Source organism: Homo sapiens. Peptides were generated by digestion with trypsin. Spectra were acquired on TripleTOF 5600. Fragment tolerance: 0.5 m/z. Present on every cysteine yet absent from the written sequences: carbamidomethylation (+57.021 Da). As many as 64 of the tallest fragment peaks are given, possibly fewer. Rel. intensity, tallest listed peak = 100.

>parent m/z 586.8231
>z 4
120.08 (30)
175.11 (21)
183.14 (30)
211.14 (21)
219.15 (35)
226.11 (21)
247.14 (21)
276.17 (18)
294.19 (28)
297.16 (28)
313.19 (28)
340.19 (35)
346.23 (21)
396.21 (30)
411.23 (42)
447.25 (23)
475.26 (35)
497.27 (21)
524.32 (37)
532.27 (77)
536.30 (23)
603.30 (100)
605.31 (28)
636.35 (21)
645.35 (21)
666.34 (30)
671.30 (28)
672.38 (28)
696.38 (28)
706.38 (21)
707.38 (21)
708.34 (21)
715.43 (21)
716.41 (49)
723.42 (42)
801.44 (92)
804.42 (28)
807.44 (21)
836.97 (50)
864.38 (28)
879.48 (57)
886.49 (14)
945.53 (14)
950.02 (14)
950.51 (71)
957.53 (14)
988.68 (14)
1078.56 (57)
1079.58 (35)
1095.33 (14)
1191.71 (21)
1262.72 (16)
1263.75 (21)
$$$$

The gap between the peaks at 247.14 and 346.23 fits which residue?
Peak-to-peak difference 99.09; matches valine (V), residue mass 99.07.

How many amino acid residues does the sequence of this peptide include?
The peptide is 21 residues long.

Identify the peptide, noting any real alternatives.
VFVTPQAPLEAIQAYLAGHYR, probability 99%

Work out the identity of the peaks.
175.11 is y1+ +R | 475.26 is y3+ +HY | 532.27 is y4+ +G | 603.30 is y5+ +A | 716.41 is y6+ +L | 879.48 is y7+ +Y | 950.51 is y8+ +A | 1078.56 is y9+ +Q | 1191.71 is y10+ +I | 1262.72 is y11+ +A | 696.38 is y12++ +E | 801.44 is y14++ +PL | 836.97 is y15++ +A | 247.14 is b2+ +VF | 346.23 is b3+ +V | 447.25 is b4+ +T | 672.38 is b6+ +PQ | 219.15 is a2+ | 715.43 is a7+ | 120.08 is imm(F) | 1079.58 is y9+ iso1

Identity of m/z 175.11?
What appears at m/z 175.11 is y1+, namely the last residue (R), charge 1+.